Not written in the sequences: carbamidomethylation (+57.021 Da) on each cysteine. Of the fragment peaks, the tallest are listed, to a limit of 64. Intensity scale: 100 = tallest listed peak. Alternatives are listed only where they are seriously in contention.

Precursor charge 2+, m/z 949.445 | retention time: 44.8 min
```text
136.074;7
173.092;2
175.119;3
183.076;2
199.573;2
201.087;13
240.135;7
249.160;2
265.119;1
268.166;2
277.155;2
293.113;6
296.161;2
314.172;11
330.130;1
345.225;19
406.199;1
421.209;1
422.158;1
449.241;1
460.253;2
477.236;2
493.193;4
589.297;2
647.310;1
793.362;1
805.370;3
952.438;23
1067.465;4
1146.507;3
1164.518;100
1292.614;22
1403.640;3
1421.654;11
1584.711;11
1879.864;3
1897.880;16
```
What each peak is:
mz,ion
175.119,y1
345.225,y3
460.253,y4
589.297,y5
805.370,y7
952.438,y8
1067.465,y9
1164.518,y10
1292.614,y11
1421.654,y12
1584.711,y13
201.087,b2
314.172,b3
477.236,b4
1146.507,y10-H2O
1403.640,y12-H2O
183.076,b2-H2O
296.161,b3-H2O
173.092,a2
449.241,a4
1897.880,precursor
249.160,internal IY-CO
265.119,internal YE-CO
277.155,internal IY
293.113,internal YE
406.199,internal IYE
421.209,internal YEK
493.193,internal FSEE
136.074,Y immonium
Possible identities:
- EAIYEKPDFSEEDGIR [0.99]
Mods: none; Chemical formula: C83H124N20O31; Calculated mass: 1896.8741 Da; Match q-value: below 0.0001; Stretches of unproven order: E1-A2, S10-E11, G14-I15

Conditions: Sample conditions: organism: Treponema phagedenis; material: cell pellet. Digest: trypsin. The measurements were made on Q Exactive.